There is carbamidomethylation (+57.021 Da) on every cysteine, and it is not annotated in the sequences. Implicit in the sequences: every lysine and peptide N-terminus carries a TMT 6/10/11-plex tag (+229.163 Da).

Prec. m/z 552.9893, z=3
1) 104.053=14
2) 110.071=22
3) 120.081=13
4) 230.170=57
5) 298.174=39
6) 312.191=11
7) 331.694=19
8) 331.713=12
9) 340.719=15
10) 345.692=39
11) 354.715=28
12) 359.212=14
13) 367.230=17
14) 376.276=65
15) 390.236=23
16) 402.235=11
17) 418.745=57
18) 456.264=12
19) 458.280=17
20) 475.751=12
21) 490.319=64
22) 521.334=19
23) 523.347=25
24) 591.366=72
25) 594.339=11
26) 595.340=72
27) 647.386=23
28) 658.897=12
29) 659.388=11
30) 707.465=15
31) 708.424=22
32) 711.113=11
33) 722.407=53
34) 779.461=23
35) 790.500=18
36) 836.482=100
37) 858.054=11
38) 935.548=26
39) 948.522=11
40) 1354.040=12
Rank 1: EPPHLM(ox)AIFK
Posterior probability: 99%
PTMs: oxidation on M6; Elemental formula: C72[13C]8H127N15[15N]2O18S; Cleavages seen: 7 of 9; Protein match: Villin-1 (VIL1, A0ABI7YPH3); Residues: 484-493; Species: Felis catus; Measured neutral mass: 1655.946 Da; Order taken from the database: P3-H4, A7-I8
Explained peaks: [(376.28, "y1+"), (523.35, "y2+"), (707.47, "y4+"), (359.21, "b1+"), (456.26, "b2+"), (345.69, "b4++"), (402.24, "b5++"), (475.75, "b6++"), (790.50, "y5-CH4SO+"), (104.05, "imm M"), (110.07, "imm H"), (120.08, "imm F"), (230.17, "whole tag")]

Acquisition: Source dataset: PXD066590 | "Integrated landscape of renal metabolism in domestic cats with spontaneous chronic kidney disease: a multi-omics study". The sample originates from Felis catus. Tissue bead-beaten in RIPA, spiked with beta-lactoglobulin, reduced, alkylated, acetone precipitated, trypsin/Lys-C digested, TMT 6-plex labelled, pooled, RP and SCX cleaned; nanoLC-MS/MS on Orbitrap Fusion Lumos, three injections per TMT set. Conditions of this sample: material: kidney medulla. Peptides were generated by digestion with trypsin. The data come from Orbitrap Fusion Lumos.